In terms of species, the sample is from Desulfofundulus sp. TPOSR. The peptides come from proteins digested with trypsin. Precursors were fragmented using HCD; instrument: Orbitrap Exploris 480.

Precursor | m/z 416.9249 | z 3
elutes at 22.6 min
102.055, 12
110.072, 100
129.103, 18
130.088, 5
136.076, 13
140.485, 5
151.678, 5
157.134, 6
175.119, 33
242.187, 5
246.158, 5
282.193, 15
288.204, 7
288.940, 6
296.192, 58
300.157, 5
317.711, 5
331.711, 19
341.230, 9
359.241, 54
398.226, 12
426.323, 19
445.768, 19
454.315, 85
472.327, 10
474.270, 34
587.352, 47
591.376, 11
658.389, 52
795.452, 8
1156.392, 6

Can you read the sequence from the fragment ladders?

The precursor is at m/z 416.9249, its charge is 3+, and its neutral mass is 1247.753 Da.

y ladder, read from the C-terminal end, beginning with water plus a proton (19.018):
y1 175.119: +156.101 = R
y2 246.158: +71.039 = A
y3 359.241: +113.083 = L/I
y4 474.270: +115.029 = D
y5 587.352: +113.082 = L/I
y6 658.389: +71.037 = A
y7 795.452: +137.063 = H
Going from the last y ion to the whole peptide (MH+): 453.31 = a gap of unknown composition

b series, N-terminal residue first, counted from a proton (1.007):
b ion 341.230: +340.223 = a gap of unknown composition
b ion 454.315: +113.085 = L/I
b ion 591.376: +137.061 = H

The steps fix <gap 340.223>LHALDLAR, where a mass stands for residues that they leave open. L = Leu or Ile.

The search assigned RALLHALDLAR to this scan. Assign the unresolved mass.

340.223 = RAL (calculated 340.222)
Total: 1247.746 Da calculated, 1247.753 Da from the precursor.

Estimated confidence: 0.99
Fragment ions:
175.12 → y1
246.16 → y2
359.24 → y3
474.27 → y4
587.35 → y5
658.39 → y6
795.45 → y7
398.23 → y7++
341.23 → b3
454.32 → b4
591.38 → b5
296.19 → b5++
331.71 → b6++
445.77 → b8++
426.32 → a4
300.16 → internal ALD
110.07 → Imm-H